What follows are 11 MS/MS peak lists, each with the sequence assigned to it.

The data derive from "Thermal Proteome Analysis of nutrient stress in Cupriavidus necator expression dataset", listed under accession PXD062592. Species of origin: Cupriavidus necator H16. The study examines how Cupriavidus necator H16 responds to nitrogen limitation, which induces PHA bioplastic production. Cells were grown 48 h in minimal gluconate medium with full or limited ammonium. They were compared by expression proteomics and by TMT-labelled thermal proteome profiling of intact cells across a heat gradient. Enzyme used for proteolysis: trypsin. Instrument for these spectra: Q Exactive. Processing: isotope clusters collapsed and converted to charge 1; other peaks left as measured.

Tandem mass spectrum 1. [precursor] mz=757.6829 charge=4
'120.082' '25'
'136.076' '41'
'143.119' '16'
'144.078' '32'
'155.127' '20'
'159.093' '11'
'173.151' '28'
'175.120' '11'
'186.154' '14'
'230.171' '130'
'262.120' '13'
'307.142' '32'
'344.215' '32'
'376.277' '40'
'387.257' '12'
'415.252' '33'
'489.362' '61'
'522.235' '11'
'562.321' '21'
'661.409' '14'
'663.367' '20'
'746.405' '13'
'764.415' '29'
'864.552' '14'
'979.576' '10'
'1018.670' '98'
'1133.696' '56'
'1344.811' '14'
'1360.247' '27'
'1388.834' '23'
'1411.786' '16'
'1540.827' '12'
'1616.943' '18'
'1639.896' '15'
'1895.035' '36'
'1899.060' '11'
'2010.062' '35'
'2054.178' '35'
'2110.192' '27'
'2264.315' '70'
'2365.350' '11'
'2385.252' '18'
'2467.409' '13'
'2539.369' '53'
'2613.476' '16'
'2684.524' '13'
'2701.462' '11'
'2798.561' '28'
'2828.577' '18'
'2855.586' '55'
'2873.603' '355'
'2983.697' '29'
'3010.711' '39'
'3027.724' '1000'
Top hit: [TMT6plex]-NAFTTPIGK[TMT6plex]VEYDDK[TMT6plex]GDLK[TMT6plex] (confidence 99%)
Elemental formula: C126[13C]16H227N27[15N]4O40; Precursor error: -2.5 ppm; Cleavages seen: 14 of 18; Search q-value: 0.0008
Explained peaks: 376.28 (y1 +K[TMT6plex]); 489.36 (y2 +L); 661.41 (y4 +GD); 1018.67 (y5 +K[TMT6plex]); 1133.70 (y6 +D); 1411.79 (y8 +YD); 1540.83 (y9 +E); 1639.90 (y10 +V); 2054.18 (y12 +GK[TMT6plex]); 2264.32 (y14 +PI); 2365.35 (y15 +T); 2613.48 (y17 +FT); 2684.52 (y18 +A); 344.22 (b1 +[TMT6plex]-N); 415.25 (b2 +A); 562.32 (b3 +F); 663.37 (b4 +T); 764.42 (b5 +T); 1388.83 (b9); 1616.94 (b11 +VE); 1895.04 (b13 +YD); 2010.06 (b14 +D); 2539.37 (b17 +K[TMT6plex]GD); 746.41 (b5-H2O); 387.26 (a2); 3027.72 (prec); 120.08 (imm. F); 136.08 (imm. Y); 230.17 (whole tag)

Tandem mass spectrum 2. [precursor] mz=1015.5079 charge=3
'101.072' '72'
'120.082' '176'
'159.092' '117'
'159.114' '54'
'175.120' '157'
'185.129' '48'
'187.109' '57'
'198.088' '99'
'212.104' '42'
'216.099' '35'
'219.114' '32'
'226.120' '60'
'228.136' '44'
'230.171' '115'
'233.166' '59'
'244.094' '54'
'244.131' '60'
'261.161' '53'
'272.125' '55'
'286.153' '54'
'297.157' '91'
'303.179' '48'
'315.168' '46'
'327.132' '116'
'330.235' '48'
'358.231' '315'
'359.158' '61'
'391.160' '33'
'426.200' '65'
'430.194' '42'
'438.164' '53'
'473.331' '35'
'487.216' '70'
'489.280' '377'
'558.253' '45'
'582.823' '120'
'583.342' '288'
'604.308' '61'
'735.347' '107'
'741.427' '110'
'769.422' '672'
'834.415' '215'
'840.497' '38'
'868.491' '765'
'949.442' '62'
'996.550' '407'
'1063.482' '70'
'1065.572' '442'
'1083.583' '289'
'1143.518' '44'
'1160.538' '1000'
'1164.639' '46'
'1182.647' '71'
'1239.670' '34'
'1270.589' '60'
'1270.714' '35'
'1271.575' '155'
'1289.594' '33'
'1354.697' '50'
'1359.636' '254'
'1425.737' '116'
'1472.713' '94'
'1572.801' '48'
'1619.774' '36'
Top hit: [TMT6plex]-QPQWVQSVGDAFLAQPNDVMDSVQR (confidence 99%)
Elemental formula: C130[13C]4H207N36[15N]O42S; Precursor error: -0.2 ppm; Cleavages seen: 21 of 24; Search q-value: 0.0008
Explained peaks: 175.12 (y1 +R); 303.18 (y2 +Q); 489.28 (y4 +SV); 604.31 (y5 +D); 735.35 (y6 +M); 834.42 (y7 +V); 949.44 (y8 +D); 1063.48 (y9 +N); 1160.54 (y10 +P); 1359.64 (y12 +AQ); 1472.71 (y13 +L); 1619.77 (y14 +F); 358.23 (b1 +[TMT6plex]-Q); 583.34 (b3 +PQ); 769.42 (b4 +W); 868.49 (b5 +V); 996.55 (b6 +Q); 1083.58 (b7 +S); 1182.65 (b8 +V); 1239.67 (b9 +G); 1354.70 (b10 +D); 1425.74 (b11 +A); 1572.80 (b12 +F); 286.15 (y2-NH3); 1143.52 (y10-NH3); 1270.59 (y11-H2O); 1271.58 (y11-NH3); 1065.57 (b7-H2O); 1164.64 (b8-H2O); 330.24 (a1); 741.43 (a4); 840.50 (a5); 159.11 (internal-SV-CO); 185.13 (internal-LA); 187.11 (internal-SV); 198.09 (internal-QS-H2O); 212.10 (internal-PN); 216.10 (internal-QS); 219.11 (internal-AF); 226.12 (internal-PQ); 228.14 (internal-VQ); 233.17 (internal-FL-CO); 244.09 (internal-GDA); 244.13 (internal-SVG); 261.16 (internal-FL); 272.13 (internal-VGD); 297.16 (internal-AQP); 315.17 (internal-VQS); 327.13 (internal-PND); 359.16 (internal-SVGD); 391.16 (internal-GDAF); 426.20 (internal-PNDV); 430.19 (internal-DSVQ); 101.07 (imm. Q); 120.08 (imm. F); 159.09 (imm. W); 230.17 (whole tag)

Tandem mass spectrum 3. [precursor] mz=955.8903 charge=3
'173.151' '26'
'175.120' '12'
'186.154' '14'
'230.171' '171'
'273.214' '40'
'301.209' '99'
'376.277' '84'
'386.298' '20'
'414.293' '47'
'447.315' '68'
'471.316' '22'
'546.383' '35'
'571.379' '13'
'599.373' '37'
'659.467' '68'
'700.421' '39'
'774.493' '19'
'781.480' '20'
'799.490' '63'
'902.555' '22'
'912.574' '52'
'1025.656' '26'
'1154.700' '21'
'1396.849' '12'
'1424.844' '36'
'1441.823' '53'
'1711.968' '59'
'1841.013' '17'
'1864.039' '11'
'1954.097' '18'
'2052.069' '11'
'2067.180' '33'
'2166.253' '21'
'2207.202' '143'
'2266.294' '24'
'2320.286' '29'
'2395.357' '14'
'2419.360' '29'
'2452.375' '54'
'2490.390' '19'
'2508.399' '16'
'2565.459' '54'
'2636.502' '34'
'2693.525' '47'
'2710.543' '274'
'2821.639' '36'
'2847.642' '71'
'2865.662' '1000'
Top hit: [TMT6plex]-ALGQTVLIENRPGAGGTVGADIVAK[TMT6plex] (confidence 99%)
Elemental formula: C120[13C]8H219N33[15N]2O38; Precursor error: +0.0 ppm; Cleavages seen: 16 of 24; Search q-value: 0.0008
Explained peaks: 376.28 (y1 +K[TMT6plex]); 447.32 (y2 +A); 546.38 (y3 +V); 659.47 (y4 +I); 774.49 (y5 +D); 902.56 (y7 +GA); 1441.82 (y14); 1711.97 (y16 +NR); 1841.01 (y17 +E); 1954.10 (y18 +I); 2067.18 (y19 +L); 2166.25 (y20 +V); 2395.36 (y22 +QT); 2452.38 (y23 +G); 2565.46 (y24 +L); 301.21 (b1 +[TMT6plex]-A); 414.29 (b2 +L); 471.32 (b3 +G); 599.37 (b4 +Q); 700.42 (b5 +T); 799.49 (b6 +V); 912.57 (b7 +L); 1025.66 (b8 +I); 1154.70 (b9 +E); 1424.84 (b11 +NR); 2207.20 (b21); 2320.29 (b22 +I); 2419.36 (b23 +V); 2490.39 (b24 +A); 781.48 (b6-H2O); 273.21 (a1); 386.30 (a2); 571.38 (a4); 1396.85 (a11); 2865.66 (prec); 230.17 (whole tag)

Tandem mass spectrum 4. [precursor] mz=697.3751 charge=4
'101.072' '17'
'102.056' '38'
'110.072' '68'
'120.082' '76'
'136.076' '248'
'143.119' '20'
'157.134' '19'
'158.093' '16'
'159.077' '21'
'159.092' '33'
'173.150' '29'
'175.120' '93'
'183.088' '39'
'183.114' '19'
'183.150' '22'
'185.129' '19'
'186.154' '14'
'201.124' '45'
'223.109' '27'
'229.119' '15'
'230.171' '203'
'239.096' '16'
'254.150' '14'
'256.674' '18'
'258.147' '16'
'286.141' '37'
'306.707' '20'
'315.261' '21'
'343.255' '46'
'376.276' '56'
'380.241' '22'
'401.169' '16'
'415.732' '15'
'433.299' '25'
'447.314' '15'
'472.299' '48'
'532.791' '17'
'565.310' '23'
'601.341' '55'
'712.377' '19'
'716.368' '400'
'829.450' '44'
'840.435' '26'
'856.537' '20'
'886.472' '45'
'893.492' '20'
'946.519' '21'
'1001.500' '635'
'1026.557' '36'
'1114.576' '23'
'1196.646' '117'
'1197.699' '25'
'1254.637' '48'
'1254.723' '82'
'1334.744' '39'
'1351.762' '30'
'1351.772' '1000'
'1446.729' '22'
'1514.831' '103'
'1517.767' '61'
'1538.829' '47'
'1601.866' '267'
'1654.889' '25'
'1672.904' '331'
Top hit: [TMT6plex]-IEEDLGDIASYPGK[TMT6plex]GAFYNLR (confidence 99%)
Elemental formula: C121[13C]8H198N28[15N]2O38; Precursor error: +0.7 ppm; Cleavages seen: 17 of 20; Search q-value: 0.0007
Explained peaks: 175.12 (y1 +R); 565.31 (y4 +YNL); 712.38 (y5 +F); 840.44 (y7 +GA); 1197.70 (y8 +K[TMT6plex]); 1254.72 (y9 +G); 1351.77 (y10 +P); 1514.83 (y11 +Y); 1601.87 (y12 +S); 1672.90 (y13 +A); 893.49 (y14 2+ +I); 343.26 (b1 +[TMT6plex]-I); 472.30 (b2 +E); 601.34 (b3 +E); 716.37 (b4 +D); 829.45 (b5 +L); 886.47 (b6 +G); 1001.50 (b7 +D); 1114.58 (b8 +I); 158.09 (y1-NH3); 1334.74 (y10-NH3); 1654.89 (y13-H2O); 1254.64 (b10-H2O); 315.26 (a1); 157.13 (internal-IA-CO); 159.08 (internal-AS); 185.13 (internal-IA); 201.12 (internal-DL-CO); 229.12 (internal-DL); 286.14 (internal-DLG); 401.17 (internal-DLGD); 102.06 (imm. E); 120.08 (imm. F); 136.08 (imm. Y); 230.17 (whole tag)

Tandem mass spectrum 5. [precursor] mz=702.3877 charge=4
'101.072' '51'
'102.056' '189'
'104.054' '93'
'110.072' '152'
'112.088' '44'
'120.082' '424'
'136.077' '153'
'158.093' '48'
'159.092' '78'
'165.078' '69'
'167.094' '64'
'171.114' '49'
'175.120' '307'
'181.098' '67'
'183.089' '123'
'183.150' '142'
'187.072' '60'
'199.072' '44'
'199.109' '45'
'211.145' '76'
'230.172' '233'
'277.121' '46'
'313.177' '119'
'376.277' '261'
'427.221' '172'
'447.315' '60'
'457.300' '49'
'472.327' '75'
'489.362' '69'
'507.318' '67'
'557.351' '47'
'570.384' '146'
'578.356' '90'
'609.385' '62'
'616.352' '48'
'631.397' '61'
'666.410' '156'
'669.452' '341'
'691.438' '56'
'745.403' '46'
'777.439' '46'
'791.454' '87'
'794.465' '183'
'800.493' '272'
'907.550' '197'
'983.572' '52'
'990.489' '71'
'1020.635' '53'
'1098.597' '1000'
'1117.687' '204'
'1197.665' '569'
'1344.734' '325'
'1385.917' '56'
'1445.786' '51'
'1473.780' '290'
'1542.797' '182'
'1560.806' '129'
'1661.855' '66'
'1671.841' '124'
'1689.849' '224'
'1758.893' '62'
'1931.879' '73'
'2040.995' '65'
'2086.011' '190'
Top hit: [TMT6plex]-GRPGMAAIDVFESEPILQGHALLR (confidence 99%)
Elemental formula: C122[13C]4H205N34[15N]O35S; Precursor error: +1.9 ppm; Cleavages seen: 14 of 23; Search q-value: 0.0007
Explained peaks: 175.12 (y1 +R); 472.33 (y4 +ALL); 609.39 (y5 +H); 666.41 (y6 +G); 794.47 (y7 +Q); 907.55 (y8 +L); 1020.64 (y9 +I); 1117.69 (y10 +P); 983.57 (b8); 1098.60 (b9 +D); 1197.67 (b10 +V); 1344.73 (b11 +F); 1473.78 (b12 +E); 1560.81 (b13 +S); 1689.85 (b14 +E); 158.09 (y1-NH3); 777.44 (y7-NH3); 1445.79 (y13-NH3); 1542.80 (b13-H2O); 1671.84 (b14-H2O); 1661.86 (a14); 183.15 (internal-PI-CO); 211.15 (internal-PI); 277.12 (internal-FE); 427.22 (internal-SEPI); 101.07 (imm. Q); 102.06 (imm. E); 104.05 (imm. M); 110.07 (imm. H); 112.09 (imm. R-NH3); 120.08 (imm. F); 230.17 (whole tag)

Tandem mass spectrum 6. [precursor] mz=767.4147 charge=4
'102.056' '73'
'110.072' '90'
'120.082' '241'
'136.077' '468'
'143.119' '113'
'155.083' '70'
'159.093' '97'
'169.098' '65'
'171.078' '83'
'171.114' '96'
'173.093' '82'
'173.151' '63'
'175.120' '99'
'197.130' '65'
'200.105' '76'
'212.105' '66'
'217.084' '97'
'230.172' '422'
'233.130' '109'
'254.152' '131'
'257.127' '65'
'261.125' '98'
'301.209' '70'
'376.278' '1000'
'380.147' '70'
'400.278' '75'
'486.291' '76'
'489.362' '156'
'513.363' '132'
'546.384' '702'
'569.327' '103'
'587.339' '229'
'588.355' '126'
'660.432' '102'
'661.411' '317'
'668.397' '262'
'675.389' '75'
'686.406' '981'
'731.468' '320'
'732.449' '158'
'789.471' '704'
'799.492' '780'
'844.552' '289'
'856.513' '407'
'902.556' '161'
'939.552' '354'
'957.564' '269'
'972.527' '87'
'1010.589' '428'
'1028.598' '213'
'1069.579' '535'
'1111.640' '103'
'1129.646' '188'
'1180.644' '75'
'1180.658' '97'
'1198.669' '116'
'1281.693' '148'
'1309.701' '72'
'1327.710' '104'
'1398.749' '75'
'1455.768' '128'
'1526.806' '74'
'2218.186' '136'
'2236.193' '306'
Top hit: [TMT6plex]-QGATVIGTATSEAGAAGITDYLGADGLK[TMT6plex] (confidence 99%)
Elemental formula: C127[13C]8H222N32[15N]2O46; Precursor error: +0.3 ppm; Cleavages seen: 17 of 27; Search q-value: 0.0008
Explained peaks: 376.28 (y1 +K[TMT6plex]); 489.36 (y2 +L); 546.38 (y3 +G); 661.41 (y4 +D); 732.45 (y5 +A); 789.47 (y6 +G); 902.56 (y7 +L); 1180.64 (y9 +DY); 1281.69 (y10 +T); 486.29 (b3 +[TMT6plex]-QGA); 587.34 (b4 +T); 686.41 (b5 +V); 799.49 (b6 +I); 856.51 (b7 +G); 957.56 (b8 +T); 1028.60 (b9 +A); 1129.65 (b10 +T); 569.33 (b4-H2O); 668.40 (b5-H2O); 939.55 (b8-H2O); 1010.59 (b9-H2O); 1111.64 (b10-H2O); 1198.67 (b11-H2O); 1327.71 (b12-H2O); 1398.75 (b13-H2O); 1455.77 (b14-H2O); 1526.81 (b15-H2O); 143.12 (internal-IG-CO); 155.08 (internal-AT-H2O); 171.11 (internal-IG); 173.09 (internal-AT); 200.11 (internal-AGA); 217.08 (internal-SE); 257.13 (internal-GAAG); 380.15 (internal-TDY); 102.06 (imm. E); 136.08 (imm. Y); 230.17 (whole tag)

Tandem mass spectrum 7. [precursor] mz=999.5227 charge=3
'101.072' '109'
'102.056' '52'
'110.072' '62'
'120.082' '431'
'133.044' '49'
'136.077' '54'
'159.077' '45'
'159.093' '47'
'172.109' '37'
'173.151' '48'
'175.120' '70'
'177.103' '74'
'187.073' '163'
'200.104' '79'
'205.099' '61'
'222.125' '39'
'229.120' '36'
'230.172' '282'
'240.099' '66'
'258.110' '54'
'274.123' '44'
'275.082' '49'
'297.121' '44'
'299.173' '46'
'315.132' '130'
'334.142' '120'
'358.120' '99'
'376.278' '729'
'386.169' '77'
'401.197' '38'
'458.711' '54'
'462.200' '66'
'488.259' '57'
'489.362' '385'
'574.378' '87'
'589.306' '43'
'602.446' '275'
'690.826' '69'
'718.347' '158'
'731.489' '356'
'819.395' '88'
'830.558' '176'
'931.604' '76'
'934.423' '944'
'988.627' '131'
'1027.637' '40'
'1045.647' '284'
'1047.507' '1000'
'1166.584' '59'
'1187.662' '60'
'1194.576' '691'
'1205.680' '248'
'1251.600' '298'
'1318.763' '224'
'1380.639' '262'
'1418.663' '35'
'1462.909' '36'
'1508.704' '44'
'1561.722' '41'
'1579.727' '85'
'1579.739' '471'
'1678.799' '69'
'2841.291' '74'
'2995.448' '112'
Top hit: [TMT6plex]-EETETDLFGEQAVLC[Carbamidomethyl]GGTVELIK[TMT6plex] (confidence 99%)
Elemental formula: C125[13C]8H216N28[15N]2O45S; Precursor error: -0.1 ppm; Cleavages seen: 21 of 22; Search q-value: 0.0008
Explained peaks: 376.28 (y1 +K[TMT6plex]); 489.36 (y2 +I); 602.45 (y3 +L); 731.49 (y4 +E); 830.56 (y5 +V); 931.60 (y6 +T); 988.63 (y7 +G); 1045.65 (y8 +G); 1205.68 (y9 +C[Carbamidomethyl]); 1318.76 (y10 +L); 488.26 (b2 +[TMT6plex]-EE); 589.31 (b3 +T); 718.35 (b4 +E); 819.40 (b5 +T); 934.42 (b6 +D); 1047.51 (b7 +L); 1194.58 (b8 +F); 1251.60 (b9 +G); 1380.64 (b10 +E); 1508.70 (b11 +Q); 1579.73 (b12 +A); 1678.80 (b13 +V); 1027.64 (y8-H2O); 1187.66 (y9-H2O); 1561.72 (b12-H2O); 1166.58 (a8); 159.08 (internal-GT); 172.11 (internal-QA-CO); 177.10 (internal-FG-CO); 187.07 (internal-GE); 200.10 (internal-QA); 205.10 (internal-FG); 229.12 (internal-DL); 240.10 (internal-EQ-H2O); 258.11 (internal-EQ); 274.12 (internal-LC[Carbamidomethyl]); 275.08 (internal-C[Carbamidomethyl]GG); 297.12 (internal-GEQ-H2O); 299.17 (internal-QAV); 315.13 (internal-GEQ); 334.14 (internal-FGE); 386.17 (internal-GEQA); 462.20 (internal-FGEQ); 101.07 (imm. Q); 102.06 (imm. E); 120.08 (imm. F); 133.04 (imm. C(cam)); 230.17 (whole tag)

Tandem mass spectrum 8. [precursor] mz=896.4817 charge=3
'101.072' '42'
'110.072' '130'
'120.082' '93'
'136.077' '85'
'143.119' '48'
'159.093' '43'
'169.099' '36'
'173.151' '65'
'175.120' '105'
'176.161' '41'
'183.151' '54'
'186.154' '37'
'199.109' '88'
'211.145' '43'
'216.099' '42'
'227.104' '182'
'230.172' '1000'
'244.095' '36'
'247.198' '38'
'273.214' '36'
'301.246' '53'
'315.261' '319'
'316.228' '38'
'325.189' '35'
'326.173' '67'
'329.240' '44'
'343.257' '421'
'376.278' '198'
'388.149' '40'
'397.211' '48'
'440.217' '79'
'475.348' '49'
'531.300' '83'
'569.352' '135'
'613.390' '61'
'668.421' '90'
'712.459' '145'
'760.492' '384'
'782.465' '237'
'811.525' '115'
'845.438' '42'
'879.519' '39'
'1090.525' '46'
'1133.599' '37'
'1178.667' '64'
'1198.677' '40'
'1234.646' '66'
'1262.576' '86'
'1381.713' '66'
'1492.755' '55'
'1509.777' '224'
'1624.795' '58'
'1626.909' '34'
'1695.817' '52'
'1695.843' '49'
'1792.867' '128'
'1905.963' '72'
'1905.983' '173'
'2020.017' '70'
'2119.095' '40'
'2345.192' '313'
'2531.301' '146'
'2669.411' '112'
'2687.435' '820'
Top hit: [TMT6plex]-LPEVNPLADQFTEEDERVK[TMT6plex] (confidence 99%)
Elemental formula: C113[13C]8H193N27[15N]2O39; Precursor error: +0.5 ppm; Cleavages seen: 15 of 18; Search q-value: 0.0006
Explained peaks: 376.28 (y1 +K[TMT6plex]); 475.35 (y2 +V); 316.23 (y3 2+ +R); 760.49 (y4 +E); 1133.60 (y7 +EED); 1234.65 (y8 +T); 1381.71 (y9 +F); 1509.78 (y10 +Q); 1624.80 (y11 +D); 1695.84 (y12 +A); 1905.98 (y14 +PL); 2020.02 (y15 +N); 2119.10 (y16 +V); 2345.19 (y18 +PE); 343.26 (b1 +[TMT6plex]-L); 569.35 (b3 +PE); 668.42 (b4 +V); 782.47 (b5 +N); 879.52 (b6 +P); 1178.67 (b9 +LAD); 1492.76 (y10-NH3); 315.26 (a1); 2687.44 (prec); 183.15 (internal-PL-CO); 199.11 (internal-PE-CO); 211.15 (internal-PL); 216.10 (internal-DQ-CO); 227.10 (internal-PE); 244.10 (internal-DQ); 325.19 (internal-NPL); 326.17 (internal-PEV); 397.21 (internal-PLAD); 440.22 (internal-PEVN); 101.07 (imm. Q); 120.08 (imm. F); 230.17 (whole tag)

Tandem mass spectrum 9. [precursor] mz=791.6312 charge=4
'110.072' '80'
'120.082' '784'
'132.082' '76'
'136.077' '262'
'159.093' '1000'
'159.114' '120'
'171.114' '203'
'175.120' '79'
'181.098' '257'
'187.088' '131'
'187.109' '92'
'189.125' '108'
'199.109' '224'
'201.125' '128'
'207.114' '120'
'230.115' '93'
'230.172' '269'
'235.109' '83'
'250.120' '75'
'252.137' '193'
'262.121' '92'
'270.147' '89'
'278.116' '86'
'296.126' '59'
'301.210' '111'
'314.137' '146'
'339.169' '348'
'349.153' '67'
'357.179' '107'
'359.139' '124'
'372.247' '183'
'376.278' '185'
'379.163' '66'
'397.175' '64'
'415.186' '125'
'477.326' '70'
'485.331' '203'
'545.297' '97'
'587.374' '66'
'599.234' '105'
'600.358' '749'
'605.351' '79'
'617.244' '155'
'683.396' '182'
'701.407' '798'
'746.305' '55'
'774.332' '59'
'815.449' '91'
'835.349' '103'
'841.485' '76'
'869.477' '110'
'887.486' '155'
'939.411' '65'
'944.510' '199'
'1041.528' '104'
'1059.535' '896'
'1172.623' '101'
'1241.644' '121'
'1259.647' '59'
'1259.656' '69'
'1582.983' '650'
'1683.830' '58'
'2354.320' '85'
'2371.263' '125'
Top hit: [TMT6plex]-AALDTWGDISFNYTPTDTSDFAPTASVA (confidence 90%)
Elemental formula: C139[13C]4H208N31[15N]O49; Precursor error: +2.7 ppm; Cleavages seen: 13 of 27; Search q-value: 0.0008
Explained peaks: 189.13 (y2 +VA); 545.30 (y6); 301.21 (b1 +[TMT6plex]-A); 372.25 (b2 +A); 485.33 (b3 +L); 600.36 (b4 +D); 701.41 (b5 +T); 887.49 (b6 +W); 944.51 (b7 +G); 1059.54 (b8 +D); 1172.62 (b9 +I); 1259.65 (b10 +S); 1683.83 (b13 +FNY); 171.11 (y2-H2O); 683.40 (b5-H2O); 869.48 (b6-H2O); 1041.53 (b8-H2O); 1241.64 (b10-H2O); 159.11 (internal-SV-CO); 181.10 (internal-TP-H2O); 187.11 (internal-SV); 199.11 (internal-TP); 201.13 (internal-IS); 207.11 (internal-SF-CO); 235.11 (internal-SF); 250.12 (internal-NY-CO); 252.14 (internal-APT-H2O); 262.12 (internal-FN); 270.15 (internal-APT); 278.12 (internal-NY); 296.13 (internal-PTD-H2O); 314.14 (internal-PTD); 349.15 (internal-SFN); 357.18 (internal-PTAS); 359.14 (internal-WGD); 379.16 (internal-NYT); 415.19 (internal-TPTD); 617.24 (internal-PTDTSD); 120.08 (imm. F); 136.08 (imm. Y); 159.09 (imm. W); 230.17 (whole tag)

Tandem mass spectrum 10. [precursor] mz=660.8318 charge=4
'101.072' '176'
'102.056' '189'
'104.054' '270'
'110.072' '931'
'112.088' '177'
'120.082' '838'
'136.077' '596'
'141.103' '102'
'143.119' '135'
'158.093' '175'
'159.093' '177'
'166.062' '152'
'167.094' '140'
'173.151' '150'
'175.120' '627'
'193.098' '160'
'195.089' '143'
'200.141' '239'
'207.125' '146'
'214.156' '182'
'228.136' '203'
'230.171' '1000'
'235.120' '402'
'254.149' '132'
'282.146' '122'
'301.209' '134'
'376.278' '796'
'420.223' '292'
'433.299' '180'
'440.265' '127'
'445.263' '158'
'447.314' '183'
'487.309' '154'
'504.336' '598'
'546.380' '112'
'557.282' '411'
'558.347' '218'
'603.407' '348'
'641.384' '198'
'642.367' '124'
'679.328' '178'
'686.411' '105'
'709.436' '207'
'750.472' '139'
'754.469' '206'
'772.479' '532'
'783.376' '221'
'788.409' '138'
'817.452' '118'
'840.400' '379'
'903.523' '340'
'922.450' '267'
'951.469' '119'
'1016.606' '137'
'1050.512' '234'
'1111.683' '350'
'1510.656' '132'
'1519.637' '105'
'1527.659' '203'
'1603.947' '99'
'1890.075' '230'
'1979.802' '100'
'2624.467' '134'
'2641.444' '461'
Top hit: [TMT6plex]-ASGLTLMLPH[Oxidation]GYEGQGPEHSSAR (confidence 85%); [TMT6plex]-ASGLTLMLP[Oxidation]HGYEGQGPEHSSAR (confidence 5%); [TMT6plex]-ASGLTLM[Oxidation]LPHGYEGQGPEHSSAR (confidence 5%)
The doubt is over which residue is modified.
Elemental formula: C110[13C]4H179N32[15N]O37S; Precursor error: +0.6 ppm; Cleavages seen: 12 of 22
Explained peaks under the best match: 175.12 (y1 +R); 420.22 (y4 +SSA); 557.28 (y5 +H); 783.38 (y7 +PE); 840.40 (y8 +G); 1527.66 (y14); 301.21 (b1 +[TMT6plex]-A); 445.26 (b3 +SG); 558.35 (b4 +L); 772.48 (b6 +TL); 903.52 (b7 +M); 1016.61 (b8 +L); 158.09 (y1-NH3); 641.38 (b5-H2O); 754.47 (b6-H2O); 101.07 (imm. Q); 102.06 (imm. E); 104.05 (imm. M); 110.07 (imm. H); 112.09 (imm. R-NH3); 136.08 (imm. Y); 230.17 (whole tag)

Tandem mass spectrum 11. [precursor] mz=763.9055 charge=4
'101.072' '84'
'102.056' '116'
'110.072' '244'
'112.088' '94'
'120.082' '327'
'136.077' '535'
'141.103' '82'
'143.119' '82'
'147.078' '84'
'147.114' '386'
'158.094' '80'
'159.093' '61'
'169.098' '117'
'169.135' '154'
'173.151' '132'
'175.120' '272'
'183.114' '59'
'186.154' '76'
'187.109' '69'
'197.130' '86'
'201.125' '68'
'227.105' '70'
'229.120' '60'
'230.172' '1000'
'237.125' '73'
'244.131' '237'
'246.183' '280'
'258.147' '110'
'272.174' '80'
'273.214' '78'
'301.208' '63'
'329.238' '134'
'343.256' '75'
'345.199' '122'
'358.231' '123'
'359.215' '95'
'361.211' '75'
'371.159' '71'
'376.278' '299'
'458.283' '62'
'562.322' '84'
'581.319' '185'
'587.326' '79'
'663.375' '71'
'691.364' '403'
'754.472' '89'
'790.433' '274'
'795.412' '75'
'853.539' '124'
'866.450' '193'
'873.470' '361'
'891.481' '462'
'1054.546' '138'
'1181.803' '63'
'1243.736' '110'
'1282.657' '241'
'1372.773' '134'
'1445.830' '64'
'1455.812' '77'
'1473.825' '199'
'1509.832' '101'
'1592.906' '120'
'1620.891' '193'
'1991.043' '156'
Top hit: [TMT6plex]-ELDEGLK[TMT6plex]ETFPASDPVAVDTHAPR (confidence 99%)
Elemental formula: C129[13C]8H216N32[15N]2O44; Precursor error: +0.3 ppm; Cleavages seen: 12 of 23; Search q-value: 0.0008
Explained peaks: 175.12 (y1 +R); 272.17 (y2 +P); 581.32 (y5 +THA); 795.41 (y7 +VD); 866.45 (y8 +A); 359.22 (b1 +[TMT6plex]-E); 587.33 (b3 +LD); 1243.74 (b7); 1372.77 (b8 +E); 1473.83 (b9 +T); 1620.89 (b10 +F); 1991.04 (b14); 158.09 (y1-NH3); 1282.66 (y22-NH3 2+); 1455.81 (b9-H2O); 1445.83 (a9); 1592.91 (a10); 371.16 (internal-PASD); 102.06 (imm. E); 110.07 (imm. H); 112.09 (imm. R-NH3); 120.08 (imm. F); 230.17 (whole tag)